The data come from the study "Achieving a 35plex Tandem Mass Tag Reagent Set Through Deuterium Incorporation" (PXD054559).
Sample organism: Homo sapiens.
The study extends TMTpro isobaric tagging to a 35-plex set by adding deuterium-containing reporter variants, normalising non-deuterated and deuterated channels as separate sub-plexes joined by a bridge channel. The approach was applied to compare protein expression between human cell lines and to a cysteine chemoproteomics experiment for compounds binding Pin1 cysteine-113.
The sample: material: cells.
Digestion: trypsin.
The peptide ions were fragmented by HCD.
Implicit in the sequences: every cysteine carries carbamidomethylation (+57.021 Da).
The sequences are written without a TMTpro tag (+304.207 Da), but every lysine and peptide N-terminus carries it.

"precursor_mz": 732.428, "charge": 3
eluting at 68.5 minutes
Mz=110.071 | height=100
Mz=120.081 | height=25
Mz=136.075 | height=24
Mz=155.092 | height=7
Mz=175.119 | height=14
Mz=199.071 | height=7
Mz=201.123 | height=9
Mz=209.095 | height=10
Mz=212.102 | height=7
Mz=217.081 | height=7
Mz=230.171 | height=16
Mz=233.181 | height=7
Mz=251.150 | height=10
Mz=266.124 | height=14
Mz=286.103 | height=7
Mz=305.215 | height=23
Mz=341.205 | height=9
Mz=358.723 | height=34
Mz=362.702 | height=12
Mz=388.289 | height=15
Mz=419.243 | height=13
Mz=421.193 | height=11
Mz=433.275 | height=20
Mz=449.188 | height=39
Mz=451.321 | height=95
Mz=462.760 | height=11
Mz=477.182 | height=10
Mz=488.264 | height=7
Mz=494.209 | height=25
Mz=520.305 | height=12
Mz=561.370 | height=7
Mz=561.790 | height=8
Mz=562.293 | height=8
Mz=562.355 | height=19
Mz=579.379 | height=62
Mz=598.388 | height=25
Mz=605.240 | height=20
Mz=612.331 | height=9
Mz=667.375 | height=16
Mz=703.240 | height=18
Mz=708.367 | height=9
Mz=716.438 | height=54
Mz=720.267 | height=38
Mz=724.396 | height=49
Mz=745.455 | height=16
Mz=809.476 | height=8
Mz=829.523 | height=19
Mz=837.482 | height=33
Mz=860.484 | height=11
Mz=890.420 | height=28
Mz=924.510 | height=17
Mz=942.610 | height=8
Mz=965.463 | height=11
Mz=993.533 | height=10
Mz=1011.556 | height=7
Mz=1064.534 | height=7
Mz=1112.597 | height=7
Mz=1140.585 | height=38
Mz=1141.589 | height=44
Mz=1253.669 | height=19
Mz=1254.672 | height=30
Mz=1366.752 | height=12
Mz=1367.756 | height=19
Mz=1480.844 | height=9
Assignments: {"immonium H": 110.071, "immonium F": 120.081, "internal SE-H2O": 199.071, "internal LS": 201.123, "internal SE": 217.081, "internal LH": 251.150, "internal HQ": 266.124, "whole tag": 305.215, "y3²⁺": 358.723, "b1": 433.275, "y1": 451.321, "b2": 520.305, "y2-H2O": 561.370, "y2-NH3": 562.355, "y2": 579.379, "b3": 667.375, "y3": 716.438, "b4": 724.396, "y4": 829.523, "b5": 837.482, "b6": 924.510, "y5": 942.610, "b7-H2O": 993.533, "a8": 1112.597, "b8": 1140.585, "b8 iso1": 1141.589, "b9": 1253.669, "b9 iso1": 1254.672, "b10": 1366.752, "b10 iso1": 1367.756}
Interpretation: QSFGLSSELLLHQK (prob. 99%)
Formula: C87[13C]14H165N21[15N]4O28; Backbone bonds with an ion: 12 of 13; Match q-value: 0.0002; Protein match: Zinc finger protein 629 (ZNF629, Q9UEG4); Location: 721-734; Organism: Homo sapiens; Residues the ladder does not order: S7-E8